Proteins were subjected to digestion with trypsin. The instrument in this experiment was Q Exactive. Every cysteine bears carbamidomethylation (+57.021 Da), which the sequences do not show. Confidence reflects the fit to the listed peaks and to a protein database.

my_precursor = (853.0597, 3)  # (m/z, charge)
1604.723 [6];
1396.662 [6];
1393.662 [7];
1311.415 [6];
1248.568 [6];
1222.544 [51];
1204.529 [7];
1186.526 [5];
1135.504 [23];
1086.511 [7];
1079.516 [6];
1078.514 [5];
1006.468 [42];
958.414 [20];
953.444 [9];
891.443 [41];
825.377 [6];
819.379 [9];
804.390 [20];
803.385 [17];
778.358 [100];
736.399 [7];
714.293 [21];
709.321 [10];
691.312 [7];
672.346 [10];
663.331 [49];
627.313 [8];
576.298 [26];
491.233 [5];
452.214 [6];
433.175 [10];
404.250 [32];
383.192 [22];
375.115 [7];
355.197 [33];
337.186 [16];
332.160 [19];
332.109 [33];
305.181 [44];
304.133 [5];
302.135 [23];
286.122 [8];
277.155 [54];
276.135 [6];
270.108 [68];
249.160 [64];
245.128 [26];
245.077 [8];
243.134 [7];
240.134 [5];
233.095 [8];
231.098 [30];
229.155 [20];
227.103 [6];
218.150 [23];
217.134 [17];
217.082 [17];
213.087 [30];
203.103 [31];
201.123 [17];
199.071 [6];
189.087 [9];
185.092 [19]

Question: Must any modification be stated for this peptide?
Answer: No, none to report.

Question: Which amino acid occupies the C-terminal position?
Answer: Lysine [K].

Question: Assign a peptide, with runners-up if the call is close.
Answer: {"LYMTAEPFPDGLSEDIDSGDVSAK": 0.99}

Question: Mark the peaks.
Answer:
* 778.358 = y8
* 270.108 = internal PDG
* 249.160 = a2
* 277.155 = b2
* 1222.544 = b11
* 663.331 = y7
* 305.181 = y3
* 1006.468 = y10
* 891.443 = y9
* 332.109 = internal SED
* 404.250 = y4
* 213.087 = internal PD
* 245.128 = internal PF
* 576.298 = y6
* 218.150 = y2
* 1135.504 = y11
* 302.135 = internal TAE
* 383.192 = internal PDGL
* 185.092 = internal PD-CO
* 217.082 = internal SE
* 201.123 = y2-NH3
* 217.134 = internal PF-CO
* 433.175 = internal MTAE
* 709.321 = b6
* 953.444 = b8
* 189.087 = internal SE-CO
* 286.122 = internal MTA-H2O
* 627.313 = internal PFPDGL
* 245.077 = internal ED
* 233.095 = internal MT
* 691.312 = b6-H2O
* 375.115 = internal DSGD
* 1204.529 = b11-H2O
* 227.103 = internal EP
* 1604.723 = y16
* 199.071 = internal SE-H2O
* 304.133 = internal MTA
* 491.233 = b4-H2O
Another precursor seems to contribute: FRAPEAMFQPSFLGM(ox)ESAGIHETTYNSIMK, 4+, precursor 852.40. Ions: b6 672.346, b7 803.385, b9 1078.514, y9 1086.511